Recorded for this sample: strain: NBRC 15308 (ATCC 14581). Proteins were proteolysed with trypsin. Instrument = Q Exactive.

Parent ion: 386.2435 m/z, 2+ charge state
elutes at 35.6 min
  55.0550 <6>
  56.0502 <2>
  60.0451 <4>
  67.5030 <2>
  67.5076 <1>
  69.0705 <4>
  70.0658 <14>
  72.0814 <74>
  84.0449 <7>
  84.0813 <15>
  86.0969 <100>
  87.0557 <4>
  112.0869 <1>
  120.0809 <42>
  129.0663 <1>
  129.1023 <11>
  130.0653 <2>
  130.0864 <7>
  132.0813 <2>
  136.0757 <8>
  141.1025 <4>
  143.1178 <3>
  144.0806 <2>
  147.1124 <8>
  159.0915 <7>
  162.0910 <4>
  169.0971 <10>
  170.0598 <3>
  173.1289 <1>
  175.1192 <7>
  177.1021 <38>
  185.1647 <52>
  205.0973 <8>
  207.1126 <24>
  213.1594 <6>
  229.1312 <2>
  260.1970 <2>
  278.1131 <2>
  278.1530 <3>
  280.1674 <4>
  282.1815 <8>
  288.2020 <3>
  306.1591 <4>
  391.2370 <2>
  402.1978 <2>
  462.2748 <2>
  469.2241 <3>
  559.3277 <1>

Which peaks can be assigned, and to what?
ion	m/z
y1	147.1124
y2	278.1530
y3	391.2370
y4	462.2748
y5	559.3277
y5++	280.1674
b2	213.1594
y1-H2O	129.1023
y1-NH3	130.0864
a2	185.1647
int(PA-CO)	141.1025
int(PA)	169.0971
int(PAL)	282.1815
imm P	70.0658
imm V	72.0814
imm K-NH3	84.0813
imm L/I	86.0969

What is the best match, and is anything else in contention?
1) IVPALMK (confidence 95%)

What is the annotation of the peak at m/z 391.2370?
That peak, m/z 391.2370, is y3: the last 3 residues (LMK), charge 1+.